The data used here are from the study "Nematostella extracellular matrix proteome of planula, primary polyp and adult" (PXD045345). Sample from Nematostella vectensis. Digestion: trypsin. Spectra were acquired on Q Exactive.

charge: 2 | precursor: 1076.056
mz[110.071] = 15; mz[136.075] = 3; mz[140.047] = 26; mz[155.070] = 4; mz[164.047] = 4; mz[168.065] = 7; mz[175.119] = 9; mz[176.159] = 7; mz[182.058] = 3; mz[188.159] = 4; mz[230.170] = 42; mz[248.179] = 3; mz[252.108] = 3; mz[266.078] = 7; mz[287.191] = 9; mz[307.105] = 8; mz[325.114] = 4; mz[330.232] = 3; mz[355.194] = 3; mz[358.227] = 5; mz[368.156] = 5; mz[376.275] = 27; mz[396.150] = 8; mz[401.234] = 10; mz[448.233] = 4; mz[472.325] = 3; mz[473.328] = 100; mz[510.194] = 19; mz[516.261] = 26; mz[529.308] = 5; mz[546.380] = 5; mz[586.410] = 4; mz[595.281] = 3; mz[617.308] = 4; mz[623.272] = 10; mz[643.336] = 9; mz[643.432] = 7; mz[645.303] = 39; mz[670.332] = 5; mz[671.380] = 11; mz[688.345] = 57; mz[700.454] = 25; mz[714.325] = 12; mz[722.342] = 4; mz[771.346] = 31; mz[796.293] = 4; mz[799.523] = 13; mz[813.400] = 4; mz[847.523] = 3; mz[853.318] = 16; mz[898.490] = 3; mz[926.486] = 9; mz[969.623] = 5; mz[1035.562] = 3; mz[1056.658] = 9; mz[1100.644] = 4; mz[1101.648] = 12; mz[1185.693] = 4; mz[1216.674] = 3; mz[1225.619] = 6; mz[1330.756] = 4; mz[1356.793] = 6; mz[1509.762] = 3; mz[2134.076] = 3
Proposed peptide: [+229.1629]-GNDEC[+47.9847]GIESGIVGGLPK[+229.1629]
Probability: 90%
Modified residues: a TMT 6/10/11-plex tag on the N-terminus, trioxidation on C5 and a TMT 6/10/11-plex tag on K17
Elemental formula: C84[13C]8H153N21[15N]2O33S
Calculated mass: 2150.0931 Da
Intensity explained: 48%
From protein: Peptidase C1A papain C-terminal domain-containing protein (NEMVEDRAFT_v1g191860, A7SNX0)
Location: 238-254
Measured neutral mass: 2150.097 Da
Peak assignments:
y1: 376.275
y2: 473.328
y3: 586.410
y4: 643.432
y5: 700.454
y6: 799.523
y8: 969.623
y9: 1056.658
y10: 1185.693
b1: 287.191
b2: 401.234
b3: 516.261
b4: 645.303
b5: 796.293
b6: 853.318
a4: 617.308
whole tag: 230.170